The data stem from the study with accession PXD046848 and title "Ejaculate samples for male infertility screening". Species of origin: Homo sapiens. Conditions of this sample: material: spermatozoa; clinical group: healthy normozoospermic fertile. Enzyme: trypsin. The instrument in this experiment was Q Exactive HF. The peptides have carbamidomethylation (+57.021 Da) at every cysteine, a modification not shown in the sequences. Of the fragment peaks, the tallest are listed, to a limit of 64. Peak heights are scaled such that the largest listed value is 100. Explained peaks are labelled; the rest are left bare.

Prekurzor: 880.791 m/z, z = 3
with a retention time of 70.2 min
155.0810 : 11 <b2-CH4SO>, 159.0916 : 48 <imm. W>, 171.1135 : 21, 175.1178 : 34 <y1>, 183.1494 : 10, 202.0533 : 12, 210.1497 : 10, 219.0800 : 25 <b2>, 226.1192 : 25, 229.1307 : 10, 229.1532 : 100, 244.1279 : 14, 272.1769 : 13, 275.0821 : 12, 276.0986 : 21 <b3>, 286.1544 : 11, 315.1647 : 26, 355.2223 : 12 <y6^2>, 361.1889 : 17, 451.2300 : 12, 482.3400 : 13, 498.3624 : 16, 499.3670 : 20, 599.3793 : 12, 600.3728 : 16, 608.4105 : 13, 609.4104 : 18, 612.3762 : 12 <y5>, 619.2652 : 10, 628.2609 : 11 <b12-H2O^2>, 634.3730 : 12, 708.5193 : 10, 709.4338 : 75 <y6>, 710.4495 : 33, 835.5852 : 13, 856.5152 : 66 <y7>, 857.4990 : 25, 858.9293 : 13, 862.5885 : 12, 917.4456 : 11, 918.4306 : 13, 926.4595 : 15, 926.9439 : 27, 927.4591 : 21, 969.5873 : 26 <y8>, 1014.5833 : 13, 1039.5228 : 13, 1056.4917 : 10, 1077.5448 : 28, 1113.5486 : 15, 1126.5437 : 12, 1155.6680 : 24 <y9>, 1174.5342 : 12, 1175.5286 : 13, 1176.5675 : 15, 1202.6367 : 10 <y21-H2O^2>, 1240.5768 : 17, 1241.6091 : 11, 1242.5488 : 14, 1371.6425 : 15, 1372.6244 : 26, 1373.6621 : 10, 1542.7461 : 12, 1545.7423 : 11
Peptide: AM[Oxidation]GINNTHTDTTIVWIFPPQVLR
Est. probability: 0.90
PTMs: oxidation on M2
Calculated mass: 2639.3530 Da
Share of listed intensity explained: 30%
Bond coverage: 8 of 22
From protein: PIK3R3 upstream open reading frame protein (P3R3URF, A0A087WWA1)
Location: 62-84
Measured neutral mass: 2639.351 Da
Order not shown by the fragments: A1-M2, I4-V14, P19-L22